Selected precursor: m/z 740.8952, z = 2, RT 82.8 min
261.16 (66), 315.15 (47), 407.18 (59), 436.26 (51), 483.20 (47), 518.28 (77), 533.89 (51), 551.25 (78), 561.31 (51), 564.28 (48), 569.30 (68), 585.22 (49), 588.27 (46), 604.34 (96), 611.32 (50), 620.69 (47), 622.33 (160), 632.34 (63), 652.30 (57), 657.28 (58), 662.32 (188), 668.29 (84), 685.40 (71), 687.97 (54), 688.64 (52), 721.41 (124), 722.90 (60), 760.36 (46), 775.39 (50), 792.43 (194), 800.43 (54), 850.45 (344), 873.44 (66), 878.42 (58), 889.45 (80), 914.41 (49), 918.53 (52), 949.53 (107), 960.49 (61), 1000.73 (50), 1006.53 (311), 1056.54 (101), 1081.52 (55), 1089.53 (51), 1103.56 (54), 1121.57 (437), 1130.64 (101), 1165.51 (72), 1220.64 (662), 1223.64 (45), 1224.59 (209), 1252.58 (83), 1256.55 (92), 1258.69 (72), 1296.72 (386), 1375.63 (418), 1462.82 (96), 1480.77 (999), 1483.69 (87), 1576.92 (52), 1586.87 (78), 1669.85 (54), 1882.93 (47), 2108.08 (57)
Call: FIVDGVEVSVTTSK
How sure: 0.99
Chemical formula: C66H109N15O23
Calculated mass: 1479.7821 Da
Matched intensity: 32%
Bonds covered: 7 of 13
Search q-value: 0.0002
What each peak is: 261.16 b2+, 518.28 y5-NH3+, 604.34 y6-H2O+, 622.33 y6+, 721.41 y7+, 850.45 y8+, 949.53 y9+, 1006.53 y10+, 1103.56 y11-H2O+, 1121.57 y11+, 1220.64 y12+
Probable co-eluting peptide: LLYEANLPENFR (2+, m/z 739.88): 662.32 y5+, 889.45 y7+, 960.49 y8+, 1089.53 y9+

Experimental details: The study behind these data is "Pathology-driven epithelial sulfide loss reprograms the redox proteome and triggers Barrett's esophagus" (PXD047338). Taxon: Homo sapiens. Recorded for this sample: material: esophageal biopsy. Proteolysis: trypsin. Instrument = timsTOF Pro 2.